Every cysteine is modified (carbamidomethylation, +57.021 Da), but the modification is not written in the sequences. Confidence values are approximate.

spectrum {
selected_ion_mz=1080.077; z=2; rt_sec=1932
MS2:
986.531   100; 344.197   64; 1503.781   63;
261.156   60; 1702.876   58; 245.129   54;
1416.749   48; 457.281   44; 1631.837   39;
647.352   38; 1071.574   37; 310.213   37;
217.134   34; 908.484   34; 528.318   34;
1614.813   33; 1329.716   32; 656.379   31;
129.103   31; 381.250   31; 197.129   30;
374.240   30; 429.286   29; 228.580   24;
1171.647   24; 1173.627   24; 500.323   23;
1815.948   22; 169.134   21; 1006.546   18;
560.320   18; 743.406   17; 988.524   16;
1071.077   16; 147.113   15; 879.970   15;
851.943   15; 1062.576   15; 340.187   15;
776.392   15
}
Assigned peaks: 147.113 y1, 261.156 y2, 374.240 y3, 560.320 y4, 647.352 y5, 776.392 y6, 986.531 y8, 1171.647 y10, 1329.716 y12, 1416.749 y13, 1503.781 y14, 1631.837 y15, 1702.876 y16, 851.943 y16++, 1815.948 y17, 908.484 y17++, 1006.546 y19++, 245.129 b2, 344.197 b3, 457.281 b4, 528.318 b5, 656.379 b6, 743.406 b7, 1173.627 b12, 129.103 y1-H2O, 1614.813 y15-NH3, 217.134 a2, 429.286 a4, 500.323 a5, 1071.077 p-H2O++, 1071.574 p-NH3++, 169.134 internal PV-CO, 197.129 internal PV, 310.213 internal PVL, 340.187 internal PLE, 381.250 internal PVLA
Assignment: FPVLAQSSGTGKPLESWINK, 99%
PTMs: none
Chemical formula: C99H155N25O29
Cleavages seen: 16 of 19
Source protein: mRNA-decapping enzyme 1B (DCP1B, Q8IZD4)
Species: Homo sapiens

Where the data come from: Taxon: Homo sapiens. Experimental condition: material: stress granule immunoprecipitate; genotype: FUS wild type; treatment: anti-GFP pull-down (GFP-G3BP1); stress: sodium arsenite 0.5 mM. The sample was digested using trypsin. These are HCD spectra acquired on Orbitrap Exploris 480.